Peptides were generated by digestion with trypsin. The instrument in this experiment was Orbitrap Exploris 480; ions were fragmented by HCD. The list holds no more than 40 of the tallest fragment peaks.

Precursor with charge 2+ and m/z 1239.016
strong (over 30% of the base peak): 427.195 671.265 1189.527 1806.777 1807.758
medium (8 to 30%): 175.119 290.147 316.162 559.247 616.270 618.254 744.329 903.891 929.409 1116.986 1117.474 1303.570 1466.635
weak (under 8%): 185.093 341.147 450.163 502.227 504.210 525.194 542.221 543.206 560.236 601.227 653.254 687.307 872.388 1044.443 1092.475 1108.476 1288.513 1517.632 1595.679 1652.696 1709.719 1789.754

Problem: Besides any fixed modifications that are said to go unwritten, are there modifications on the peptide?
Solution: None.

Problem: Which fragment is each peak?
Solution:
* 175.12 = y1 +R
* 290.15 = y2 +D
* 502.23 = y4 +PD
* 559.25 = y5 +G
* 616.27 = y6 +G
* 687.31 = y7 +A
* 744.33 = y8 +G
* 872.39 = y9 +Q
* 929.41 = y10 +G
* 1092.48 = y11 +Y
* 1189.53 = y12 +P
* 1303.57 = y13 +N
* 1466.64 = y14 +Y
* 1595.68 = y15 +E
* 1652.70 = y16 +G
* 1709.72 = y17 +G
* 1806.78 = y18 +P
* 903.89 = y18^2
* 1116.99 = y23^2
* 543.21 = b6
* 671.27 = b7 +Q
* 1288.51 = b13
* 542.22 = y5-17
* 1789.75 = y18-17
* 1108.48 = y23-17^2
* 525.19 = b6-18
* 653.25 = b7-18
* 185.09 = int. PS
* 341.15 = int. PGGE
* 427.20 = int. PSGGQ
* 504.21 = int. EYNP
* 618.25 = int. PGGEYN

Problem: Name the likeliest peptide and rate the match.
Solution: {"EDPSGGQPGGEYNPYGQGAGGPDDR": "99%"}

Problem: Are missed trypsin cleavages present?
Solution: There are none.

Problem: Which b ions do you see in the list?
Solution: b6, b7 and b13.

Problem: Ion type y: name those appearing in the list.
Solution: y1, y2, y4, y5, y6, y7, y8, y9, y10, y11, y12, y13, y14, y15, y16, y17, y18 and y23.

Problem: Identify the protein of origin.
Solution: Hemolin (A0A8R2R804), residues 887 to 911 (not unique: other genes encoding it, 9).